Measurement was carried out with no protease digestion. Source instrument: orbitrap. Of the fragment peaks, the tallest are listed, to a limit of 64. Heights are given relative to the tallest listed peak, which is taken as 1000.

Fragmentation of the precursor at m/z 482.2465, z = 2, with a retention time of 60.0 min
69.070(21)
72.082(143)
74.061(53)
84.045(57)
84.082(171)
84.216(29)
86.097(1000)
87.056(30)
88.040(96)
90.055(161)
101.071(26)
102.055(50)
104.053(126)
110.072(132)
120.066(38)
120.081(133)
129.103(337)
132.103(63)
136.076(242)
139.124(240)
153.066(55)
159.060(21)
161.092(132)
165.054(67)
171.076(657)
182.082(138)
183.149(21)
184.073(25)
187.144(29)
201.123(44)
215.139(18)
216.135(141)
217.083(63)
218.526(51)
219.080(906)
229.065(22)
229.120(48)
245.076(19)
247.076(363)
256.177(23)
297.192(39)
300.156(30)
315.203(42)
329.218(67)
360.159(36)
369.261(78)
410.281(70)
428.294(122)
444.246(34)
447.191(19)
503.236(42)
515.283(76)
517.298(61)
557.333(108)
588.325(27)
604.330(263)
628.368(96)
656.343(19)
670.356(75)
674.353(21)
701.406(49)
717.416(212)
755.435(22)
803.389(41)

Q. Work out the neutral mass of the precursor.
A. Neutral mass = 2 × (m/z − 1.00728) = 962.478 Da.

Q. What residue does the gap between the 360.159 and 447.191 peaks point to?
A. The spacing comes out at 87.032. That corresponds to serine (S), residue mass 87.032.

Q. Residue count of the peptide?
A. A total of 9 residues.

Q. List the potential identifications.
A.
1) DMLSKVEAA, probability 0.99

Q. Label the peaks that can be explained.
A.
mz,ion
86.097,immonium L/I
219.080,a2
247.076,b2
604.330,y6
717.416,y7
84.082,immonium K-17
90.055,y1
72.082,immonium V
216.135,internal-SK
161.092,y2
104.053,immonium M
88.040,a1
329.218,internal-LSK
517.298,y5
84.045,immonium E-18
102.055,immonium E
229.120,internal-VE
201.123,internal-LS
315.203,internal-SKV
803.389,b7
297.192,internal-SKV-18
360.159,b3
444.246,internal-SKVE
300.156,internal-VEA
229.065,b2-18
674.353,b6
447.191,b4
656.343,b6-18

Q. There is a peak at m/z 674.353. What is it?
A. At m/z 674.353 the ion is b6, which denotes the first 6 residues (DMLSKV), charge 1+.

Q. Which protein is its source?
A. Glutathione hydrolase 7 (GGT7, Q9UJ14), residues 437 to 445.

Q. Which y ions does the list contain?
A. y1, y2, y5, y6 and y7.